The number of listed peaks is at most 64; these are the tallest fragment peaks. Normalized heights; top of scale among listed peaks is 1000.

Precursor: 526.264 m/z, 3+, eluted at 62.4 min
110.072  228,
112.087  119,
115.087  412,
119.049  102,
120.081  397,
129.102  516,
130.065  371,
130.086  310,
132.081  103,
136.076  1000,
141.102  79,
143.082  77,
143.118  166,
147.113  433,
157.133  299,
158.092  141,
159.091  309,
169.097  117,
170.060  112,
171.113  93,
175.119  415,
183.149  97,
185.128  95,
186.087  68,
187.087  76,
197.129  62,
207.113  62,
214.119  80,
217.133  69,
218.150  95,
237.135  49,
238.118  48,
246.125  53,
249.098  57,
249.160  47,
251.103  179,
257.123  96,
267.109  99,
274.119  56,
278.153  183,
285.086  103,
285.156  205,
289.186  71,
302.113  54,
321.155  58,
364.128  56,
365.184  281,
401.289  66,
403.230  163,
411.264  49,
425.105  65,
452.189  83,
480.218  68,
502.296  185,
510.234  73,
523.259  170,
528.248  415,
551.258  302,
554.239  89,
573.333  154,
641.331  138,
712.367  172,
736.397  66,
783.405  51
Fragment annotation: y1 +K at 147.113, y2 +A at 218.150, y3 +A at 289.186, y4 +N at 403.230, y5 +V at 502.296, y6 +A at 573.333, y7 +Y at 736.397, b2 +IG at 171.113, b3 +N at 285.156, y1-H2O at 129.102, y1-NH3 at 130.086, b4-NH3 at 365.184, a2 at 143.118, int NAA at 257.123, imm Y at 136.076, imm W at 159.091
Proposed sequence: IGNPASWDYAVNAAK, probability 99%
PTMs: none
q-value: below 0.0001
From protein: Threonine synthase (thrC, A0A0B6AS10)
Observed mass: 1575.770 Da
Order not fixed by the main ion series: I1-G2, P4-D8

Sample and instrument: The sample was taken from Priestia megaterium NBRC 15308 = ATCC 14581. Sample details: strain: NBRC 15308 (ATCC 14581). Proteolysis was carried out with trypsin. Source instrument: Q Exactive.